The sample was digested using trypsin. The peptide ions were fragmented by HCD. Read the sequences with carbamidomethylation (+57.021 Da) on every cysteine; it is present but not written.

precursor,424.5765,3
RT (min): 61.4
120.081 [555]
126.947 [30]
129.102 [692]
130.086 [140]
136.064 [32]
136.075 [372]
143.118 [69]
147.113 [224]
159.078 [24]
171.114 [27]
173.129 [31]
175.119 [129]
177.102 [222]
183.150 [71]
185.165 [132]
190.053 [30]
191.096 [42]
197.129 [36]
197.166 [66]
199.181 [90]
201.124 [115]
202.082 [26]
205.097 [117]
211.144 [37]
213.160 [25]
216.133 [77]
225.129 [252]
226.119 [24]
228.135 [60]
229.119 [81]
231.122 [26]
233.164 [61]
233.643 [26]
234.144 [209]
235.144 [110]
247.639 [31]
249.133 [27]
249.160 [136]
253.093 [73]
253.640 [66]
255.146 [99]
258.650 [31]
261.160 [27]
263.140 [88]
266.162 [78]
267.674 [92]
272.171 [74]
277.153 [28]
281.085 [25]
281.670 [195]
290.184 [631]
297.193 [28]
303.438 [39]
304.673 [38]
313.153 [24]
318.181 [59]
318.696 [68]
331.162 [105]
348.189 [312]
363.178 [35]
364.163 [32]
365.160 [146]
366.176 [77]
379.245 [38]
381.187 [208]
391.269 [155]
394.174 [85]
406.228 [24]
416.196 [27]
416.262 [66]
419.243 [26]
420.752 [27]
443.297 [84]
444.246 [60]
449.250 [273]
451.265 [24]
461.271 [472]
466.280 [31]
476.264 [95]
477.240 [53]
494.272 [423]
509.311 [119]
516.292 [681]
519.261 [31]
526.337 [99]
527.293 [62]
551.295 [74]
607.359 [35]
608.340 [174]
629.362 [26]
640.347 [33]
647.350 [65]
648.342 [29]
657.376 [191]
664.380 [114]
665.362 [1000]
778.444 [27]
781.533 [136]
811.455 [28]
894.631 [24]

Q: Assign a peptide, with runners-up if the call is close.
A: KHDLIGFLNSK, very high, 99%

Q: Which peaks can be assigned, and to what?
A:
y1	147.113
y2	234.144
y3	348.189
y4	461.271
y5	608.340
y5++	304.673
y6	665.362
y7	778.444
b2	266.162
b3	381.187
b3++	191.096
b4	494.272
b4++	247.639
b5	607.359
b6	664.380
b7++	406.228
y1-H2O	129.102
y1-NH3	130.086
y2-H2O	216.133
y3-NH3	331.162
y4-NH3	444.246
b2-NH3	249.133
b3-H2O	363.178
b3-NH3	364.163
b4-H2O	476.264
b4-NH3	477.240
b6-NH3	647.350
a4	466.280
IGF internal	318.181
HDL internal	366.176
immonium F	120.081

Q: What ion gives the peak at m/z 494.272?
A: The peak at m/z 494.272 is b4: the first 4 residues (KHDL), charge 1+.

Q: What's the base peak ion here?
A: m/z: 665.362 | Ion: y6 | Description: the last 6 residues (GFLNSK), charge 1+

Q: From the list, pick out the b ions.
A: b2, b3, b4, b5, b6 and b7.